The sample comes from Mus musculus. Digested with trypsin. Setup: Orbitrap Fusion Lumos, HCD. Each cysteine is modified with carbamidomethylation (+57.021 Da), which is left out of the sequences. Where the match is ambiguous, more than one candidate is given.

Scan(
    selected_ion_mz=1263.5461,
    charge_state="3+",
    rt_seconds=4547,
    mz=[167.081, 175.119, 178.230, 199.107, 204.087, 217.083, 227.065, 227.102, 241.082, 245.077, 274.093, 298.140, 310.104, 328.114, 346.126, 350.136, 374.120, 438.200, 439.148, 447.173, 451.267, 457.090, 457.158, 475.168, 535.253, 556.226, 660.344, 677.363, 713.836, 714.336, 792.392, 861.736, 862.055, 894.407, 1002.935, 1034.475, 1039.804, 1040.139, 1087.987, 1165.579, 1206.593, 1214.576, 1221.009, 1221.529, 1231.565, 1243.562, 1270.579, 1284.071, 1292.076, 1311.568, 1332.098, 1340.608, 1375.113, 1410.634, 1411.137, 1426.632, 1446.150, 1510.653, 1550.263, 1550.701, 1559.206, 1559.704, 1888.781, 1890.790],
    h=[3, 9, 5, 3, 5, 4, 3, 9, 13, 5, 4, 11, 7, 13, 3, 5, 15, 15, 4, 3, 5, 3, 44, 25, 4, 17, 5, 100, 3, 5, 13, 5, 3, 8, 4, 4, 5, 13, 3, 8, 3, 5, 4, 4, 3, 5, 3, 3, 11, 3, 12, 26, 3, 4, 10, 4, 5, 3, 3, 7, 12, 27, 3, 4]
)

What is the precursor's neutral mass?
Take the m/z, subtract 1.00728, multiply what remains by 3, and you get 3787.616 Da.

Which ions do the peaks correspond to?
175.119 -> y(1); 451.267 -> y(3); 677.363 -> y(5); 792.392 -> y(6); 713.836 -> y(11)^2+; 1243.562 -> y(20)^2+; 1292.076 -> y(21)^2+; 1340.608 -> y(22)^2+; 374.120 -> b(3); 475.168 -> b(4); 660.344 -> y(5)-NH3; 1332.098 -> y(22)-NH3^2+; 1375.113 -> y(23)-H3PO4^2+; 1410.634 -> y(24)-H3PO4^2+; 1446.150 -> y(25)-H3PO4^2+; 1559.206 -> y(27)-H3PO4^2+; 241.082 -> b(2)-H2O; 457.158 -> b(4)-H2O; 556.226 -> b(5)-H2O; 346.126 -> a(3); 447.173 -> a(4); 199.107 -> internal PE-CO; 217.083 -> internal DT; 227.065 -> internal ED-H2O; 227.102 -> internal PE; 245.077 -> internal ED; 298.140 -> internal PEA; 328.114 -> internal DDP; 714.336 -> y(11)^2+ 13C; 1411.137 -> y(24)-H3PO4^2+ 13C; 1559.704 -> y(27)-H3PO4^2+ 13C

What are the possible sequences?
(ac)-SEDTVPEAAS(ph)PPPSQGQHYFDRFSEDDPEYLR
Estimated confidence: firm
Other possibilities: none in contention

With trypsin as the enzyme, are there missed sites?
Missed after R22; count 1.

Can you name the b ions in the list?
b3 and b4.

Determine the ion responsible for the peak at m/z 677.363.
Ion y(5) is the peak at m/z 677.363: the last 5 residues (PEYLR), charge 1+.